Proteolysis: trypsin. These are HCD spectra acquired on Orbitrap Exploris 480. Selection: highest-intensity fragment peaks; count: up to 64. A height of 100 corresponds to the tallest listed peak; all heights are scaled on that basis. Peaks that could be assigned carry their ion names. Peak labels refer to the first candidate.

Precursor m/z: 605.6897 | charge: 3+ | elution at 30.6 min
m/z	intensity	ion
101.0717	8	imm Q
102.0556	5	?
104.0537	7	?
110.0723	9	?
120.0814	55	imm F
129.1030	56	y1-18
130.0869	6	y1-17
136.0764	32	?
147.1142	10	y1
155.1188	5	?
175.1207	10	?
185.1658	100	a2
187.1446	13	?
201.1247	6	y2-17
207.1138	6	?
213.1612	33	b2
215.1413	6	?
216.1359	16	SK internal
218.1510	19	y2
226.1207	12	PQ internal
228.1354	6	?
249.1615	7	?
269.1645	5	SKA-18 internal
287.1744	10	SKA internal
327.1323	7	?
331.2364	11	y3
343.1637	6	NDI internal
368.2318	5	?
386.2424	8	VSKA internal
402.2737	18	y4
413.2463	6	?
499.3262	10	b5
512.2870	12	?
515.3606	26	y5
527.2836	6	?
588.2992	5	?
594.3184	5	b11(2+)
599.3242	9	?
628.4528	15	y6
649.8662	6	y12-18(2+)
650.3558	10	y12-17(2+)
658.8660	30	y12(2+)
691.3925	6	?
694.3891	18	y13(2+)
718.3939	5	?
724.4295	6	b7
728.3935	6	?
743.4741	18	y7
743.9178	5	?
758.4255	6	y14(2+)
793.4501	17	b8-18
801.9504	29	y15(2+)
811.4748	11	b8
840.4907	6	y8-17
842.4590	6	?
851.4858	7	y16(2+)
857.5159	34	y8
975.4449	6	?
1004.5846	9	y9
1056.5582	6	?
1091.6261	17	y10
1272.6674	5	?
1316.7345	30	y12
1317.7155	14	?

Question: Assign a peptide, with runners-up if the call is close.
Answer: LVSKAPQSFNDIIALAK
Confidence: high